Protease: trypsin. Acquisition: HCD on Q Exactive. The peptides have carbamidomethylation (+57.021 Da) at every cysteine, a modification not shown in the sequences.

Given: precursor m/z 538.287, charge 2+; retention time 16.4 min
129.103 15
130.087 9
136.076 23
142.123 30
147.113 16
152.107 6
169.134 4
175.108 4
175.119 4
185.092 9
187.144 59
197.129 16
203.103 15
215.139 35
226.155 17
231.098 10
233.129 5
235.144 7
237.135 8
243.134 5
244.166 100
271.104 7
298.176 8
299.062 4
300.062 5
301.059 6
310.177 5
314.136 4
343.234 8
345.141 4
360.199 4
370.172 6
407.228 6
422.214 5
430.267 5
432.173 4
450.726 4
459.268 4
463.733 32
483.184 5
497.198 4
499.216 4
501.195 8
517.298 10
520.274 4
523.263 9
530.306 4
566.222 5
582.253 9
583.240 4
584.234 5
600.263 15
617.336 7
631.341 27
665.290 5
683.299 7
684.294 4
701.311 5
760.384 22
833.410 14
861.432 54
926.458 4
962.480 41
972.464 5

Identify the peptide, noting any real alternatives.
ITTENSSVPK (99%)

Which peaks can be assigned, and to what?
129.103: y1-H2O+, 130.087: y1-NH3+, 147.113: y1+, 175.108: internal TT-CO, 185.092: internal TT-H2O, 187.144: a2+, 197.129: b2-H2O+, 203.103: internal TT, 215.139: b2+, 226.155: y2-H2O+, 231.098: internal TE, 244.166: y2+, 298.176: b3-H2O+, 343.234: y3+, 345.141: internal TEN, 422.214: y8-H2O++, 430.267: y4+, 432.173: internal TENS, 517.298: y5+, 631.341: y6+, 760.384: y7+, 861.432: y8+, 962.480: y9+

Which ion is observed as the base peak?
The peak at m/z 244.166 comes from y2+, that is, the last 2 residues (PK), charge 1+.